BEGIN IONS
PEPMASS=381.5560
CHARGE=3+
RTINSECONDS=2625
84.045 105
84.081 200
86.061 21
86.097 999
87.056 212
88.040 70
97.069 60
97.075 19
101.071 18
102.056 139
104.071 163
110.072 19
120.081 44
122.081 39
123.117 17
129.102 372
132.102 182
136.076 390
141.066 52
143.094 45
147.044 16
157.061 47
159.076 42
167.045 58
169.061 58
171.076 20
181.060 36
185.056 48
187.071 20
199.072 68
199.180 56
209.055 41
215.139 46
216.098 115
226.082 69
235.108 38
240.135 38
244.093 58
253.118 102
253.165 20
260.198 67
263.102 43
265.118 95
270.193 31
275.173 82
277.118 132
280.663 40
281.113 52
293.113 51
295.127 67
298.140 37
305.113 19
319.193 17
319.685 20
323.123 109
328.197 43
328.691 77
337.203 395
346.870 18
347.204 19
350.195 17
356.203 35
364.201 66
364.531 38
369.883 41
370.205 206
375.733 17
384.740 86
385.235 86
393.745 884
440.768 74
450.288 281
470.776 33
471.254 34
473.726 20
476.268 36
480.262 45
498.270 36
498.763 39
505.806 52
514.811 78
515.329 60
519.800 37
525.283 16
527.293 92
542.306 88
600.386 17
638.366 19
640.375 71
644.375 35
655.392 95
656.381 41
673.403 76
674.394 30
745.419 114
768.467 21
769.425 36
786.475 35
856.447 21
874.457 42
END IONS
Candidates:
- NELIRQEKL (99%)
Modifications: none; Error: +0.6 ppm; Explained intensity: 53%; Bonds covered: 6 of 8; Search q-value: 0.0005; Precursor neutral mass: 1141.646 Da
Peak labels: E-H2O immonium 84.045; K-NH3 immonium 84.081; L/I immonium 86.097; a1 87.056; Q immonium 101.071; E immonium 102.056; y1 132.102; a2 216.098; b2-H2O 226.082; b2 244.093; y2 260.198; internal IR 270.193; y5-H2O++ 328.197; y5-NH3++ 328.691; y5++ 337.203; y6-H2O++ 384.740; y6-NH3++ 385.235; y6++ 393.745; y7++ 450.288; y8-H2O++ 505.806; y8++ 514.811; internal IRQE 527.293; internal RQEK 542.306; y5-H2O 655.392; y5-NH3 656.381; y5 673.403; y6-H2O 768.467; y6 786.475

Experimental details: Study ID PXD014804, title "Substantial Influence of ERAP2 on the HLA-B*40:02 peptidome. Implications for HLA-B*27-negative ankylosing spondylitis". Sample organism: Homo sapiens. Conditions of this sample: strain: HMy2.C1R transfected with HLA-B*40:02; material: B lymphoblastoid cells; extract: HLA class I-bound peptides (W6/32 immunoaffinity, acid elution). Peptides analyzed as is, no protease digest. The measurements used Q Exactive as the mass spectrometer and HCD for fragmentation.